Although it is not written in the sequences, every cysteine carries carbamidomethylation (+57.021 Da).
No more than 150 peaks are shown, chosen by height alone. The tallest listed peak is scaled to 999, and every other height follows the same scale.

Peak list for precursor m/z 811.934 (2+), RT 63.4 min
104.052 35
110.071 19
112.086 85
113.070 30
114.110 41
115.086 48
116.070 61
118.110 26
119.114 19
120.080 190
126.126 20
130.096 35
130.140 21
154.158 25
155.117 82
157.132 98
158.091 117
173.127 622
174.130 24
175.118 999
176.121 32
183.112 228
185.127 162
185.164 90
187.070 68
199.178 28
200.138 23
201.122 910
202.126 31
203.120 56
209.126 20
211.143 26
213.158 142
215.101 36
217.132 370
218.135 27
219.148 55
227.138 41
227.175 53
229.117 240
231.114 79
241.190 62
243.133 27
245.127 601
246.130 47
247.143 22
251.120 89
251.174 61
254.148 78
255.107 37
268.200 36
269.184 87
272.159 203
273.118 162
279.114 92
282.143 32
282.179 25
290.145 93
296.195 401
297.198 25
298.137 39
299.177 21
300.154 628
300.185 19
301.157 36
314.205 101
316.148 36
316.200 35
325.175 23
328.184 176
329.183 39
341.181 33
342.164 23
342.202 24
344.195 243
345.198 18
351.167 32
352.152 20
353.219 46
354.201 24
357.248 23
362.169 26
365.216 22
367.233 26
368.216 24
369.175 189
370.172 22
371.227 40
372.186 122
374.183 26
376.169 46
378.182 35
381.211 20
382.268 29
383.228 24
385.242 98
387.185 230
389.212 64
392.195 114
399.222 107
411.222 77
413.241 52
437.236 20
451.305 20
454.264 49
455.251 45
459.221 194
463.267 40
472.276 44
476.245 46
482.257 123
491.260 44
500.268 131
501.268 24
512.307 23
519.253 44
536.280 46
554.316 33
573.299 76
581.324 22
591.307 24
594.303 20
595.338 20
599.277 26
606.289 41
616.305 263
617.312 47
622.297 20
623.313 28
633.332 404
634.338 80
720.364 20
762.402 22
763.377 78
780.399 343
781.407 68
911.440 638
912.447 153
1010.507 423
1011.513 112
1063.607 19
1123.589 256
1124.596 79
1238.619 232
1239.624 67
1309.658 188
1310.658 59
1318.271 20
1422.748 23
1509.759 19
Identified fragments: y1 at 175.118, y2 at 290.145, y3 at 389.212, y4 at 536.280, y5 at 633.332, y6 at 780.399, y7 at 911.440, y8 at 1010.507, y9 at 1123.589, y10 at 1238.619, y11 at 1309.658, y12 at 1422.748, y13 at 1509.759, b2 at 201.122, b3 at 314.205, b4 at 385.242, b5 at 500.268, y1-NH3 at 158.091, y2-NH3 at 273.118, y3-NH3 at 372.186, y4-NH3 at 519.253, y5-NH3 at 616.305, y6-NH3 at 763.377, b2-H2O at 183.112, b3-H2O at 296.195, b4-H2O at 367.233, b5-H2O at 482.257, b6-H2O at 595.338, a2 at 173.127, a4 at 357.248, a5 at 472.276, internal LA-CO at 157.132, internal LA at 185.127, internal LV-CO at 185.164, internal AD at 187.070, internal VM-CO at 203.120, internal LV at 213.158, internal VD at 215.101, internal FP-CO at 217.132, internal FV-CO at 219.148, internal DL at 229.117, internal VM at 231.114, internal FP at 245.127, internal FV at 247.143, internal MF-CO at 251.120, internal SLA-H2O at 254.148, internal SLA at 272.159, internal MF at 279.114, internal LAD at 300.154, internal DLV at 328.184, internal PFV at 344.195, internal FVD at 362.169, internal MFP at 376.169, internal VMF at 378.182, internal SLAD at 387.185, internal FPF at 392.195, internal ADLV at 399.222, internal LADL at 413.241, internal DLVM at 459.221, internal FPFV at 491.260, imm. M at 104.052, imm. R-NH3 at 112.086, imm. F at 120.080, a2 iso1 at 174.130, y1 iso1 at 176.121, b2 iso1 at 202.126, internal FP-CO iso1 at 218.135, internal FP iso1 at 246.130, b3-H2O iso1 at 297.198, internal LAD iso1 at 301.157, internal PFV iso1 at 345.198, b5 iso1 at 501.268, y5-NH3 iso1 at 617.312, y5 iso1 at 634.338, y6 iso1 at 781.407, y7 iso1 at 912.447, y8 iso1 at 1011.513, y9 iso1 at 1124.596, y10 iso1 at 1239.624, y11 iso1 at 1310.658
Call: LSLADLVMFPFVDR - 99%
Mods: none
Monoisotopic mass: 1621.8538 Da
Share of listed intensity explained: 84%
Bond coverage: 13 of 13
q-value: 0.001
Neutral mass: 1621.853 Da
Residues whose order the peaks leave open: none

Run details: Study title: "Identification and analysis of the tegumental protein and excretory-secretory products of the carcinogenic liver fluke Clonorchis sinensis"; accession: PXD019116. Species listed for the study: Rattus norvegicus and Clonorchis sinensis. Experimental condition: time: adult stage. Cleavage enzyme: trypsin. Which instrument? LTQ Orbitrap Elite.